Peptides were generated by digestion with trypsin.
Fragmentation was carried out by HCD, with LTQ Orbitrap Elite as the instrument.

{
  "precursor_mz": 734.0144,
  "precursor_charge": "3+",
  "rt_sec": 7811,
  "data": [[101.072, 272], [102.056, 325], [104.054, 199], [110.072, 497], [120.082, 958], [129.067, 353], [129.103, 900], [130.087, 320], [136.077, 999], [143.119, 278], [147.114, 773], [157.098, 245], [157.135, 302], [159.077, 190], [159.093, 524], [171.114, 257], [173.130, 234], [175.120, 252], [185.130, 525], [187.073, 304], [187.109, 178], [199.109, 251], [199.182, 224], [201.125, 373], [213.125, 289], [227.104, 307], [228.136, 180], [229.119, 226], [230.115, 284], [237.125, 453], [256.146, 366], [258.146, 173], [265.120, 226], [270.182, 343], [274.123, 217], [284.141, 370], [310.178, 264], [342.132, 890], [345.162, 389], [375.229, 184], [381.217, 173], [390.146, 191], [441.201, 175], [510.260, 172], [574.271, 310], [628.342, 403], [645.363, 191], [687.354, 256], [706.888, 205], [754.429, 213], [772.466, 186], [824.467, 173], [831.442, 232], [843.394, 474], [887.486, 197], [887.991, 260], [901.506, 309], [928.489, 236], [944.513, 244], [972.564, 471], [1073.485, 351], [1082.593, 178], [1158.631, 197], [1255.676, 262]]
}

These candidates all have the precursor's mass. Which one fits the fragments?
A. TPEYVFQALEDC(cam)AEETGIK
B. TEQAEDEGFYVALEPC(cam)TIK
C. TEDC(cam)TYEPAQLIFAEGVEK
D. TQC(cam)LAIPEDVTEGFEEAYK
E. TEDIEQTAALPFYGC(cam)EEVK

Pick D, TQC(cam)LAIPEDVTEGFEEAYK. Matches among the b and y ions: 2 for A, 1 for B, 2 for C, 10 for D and 2 for E.

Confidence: very strong
Assigned peaks: 136.077 = imm. Y, 120.082 = imm. F, 129.103 = y1-18, 342.132 = internal PED, 147.114 = y1, 843.394 = y7, 345.162 = internal C(cam)LA, 1073.485 = y9, 102.056 = imm. E, 130.087 = y1-17, 574.271 = b5, 230.115 = b2, 101.072 = imm. Q, 310.178 = y2, 687.354 = b6, 390.146 = b3, 441.201 = internal PEDV, 381.217 = y3, 510.260 = y4